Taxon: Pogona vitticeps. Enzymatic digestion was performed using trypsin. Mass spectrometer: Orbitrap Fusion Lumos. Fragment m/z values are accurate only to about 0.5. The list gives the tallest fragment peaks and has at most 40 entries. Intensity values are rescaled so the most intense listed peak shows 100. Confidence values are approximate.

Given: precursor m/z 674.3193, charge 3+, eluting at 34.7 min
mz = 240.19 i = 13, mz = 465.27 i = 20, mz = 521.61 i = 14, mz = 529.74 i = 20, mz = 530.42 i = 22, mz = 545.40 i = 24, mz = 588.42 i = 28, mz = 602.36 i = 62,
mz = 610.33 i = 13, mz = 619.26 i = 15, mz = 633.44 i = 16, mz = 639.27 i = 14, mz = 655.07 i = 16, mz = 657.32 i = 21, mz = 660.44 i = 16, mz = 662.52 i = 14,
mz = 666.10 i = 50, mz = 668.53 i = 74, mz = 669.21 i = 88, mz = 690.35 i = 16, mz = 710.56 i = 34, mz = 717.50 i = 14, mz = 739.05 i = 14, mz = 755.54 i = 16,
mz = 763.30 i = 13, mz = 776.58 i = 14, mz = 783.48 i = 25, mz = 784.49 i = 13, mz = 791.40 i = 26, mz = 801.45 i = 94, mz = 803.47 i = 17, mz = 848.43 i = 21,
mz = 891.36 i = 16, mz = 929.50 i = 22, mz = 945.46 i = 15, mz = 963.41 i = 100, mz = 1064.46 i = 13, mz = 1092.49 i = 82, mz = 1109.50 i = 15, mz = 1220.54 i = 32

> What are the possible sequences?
{"RSQSSSGTGDEKQAGPWSR": "almost certain, 99%"}

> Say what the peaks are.
545.40 (y(4)) | 602.36 (y(5)) | 801.45 (y(7)) | 929.50 (y(8)) | 465.27 (y(8)^2) | 529.74 (y(9)^2) | 633.44 (b(6)) | 690.35 (b(7)) | 791.40 (b(8)) | 848.43 (b(9)) | 963.41 (b(10)) | 1092.49 (b(11)) | 1220.54 (b(12)) | 710.56 (b(14)^2) | 739.05 (b(15)^2) | 783.48 (y(7)-H2O) | 657.32 (y(12)-H2O^2) | 945.46 (b(10)-H2O) | 666.10 (y(12)^2 or b(13)-H2O^2) | 668.53 (parent-H2O^3) | 784.49 (y(7)-H2O M+1)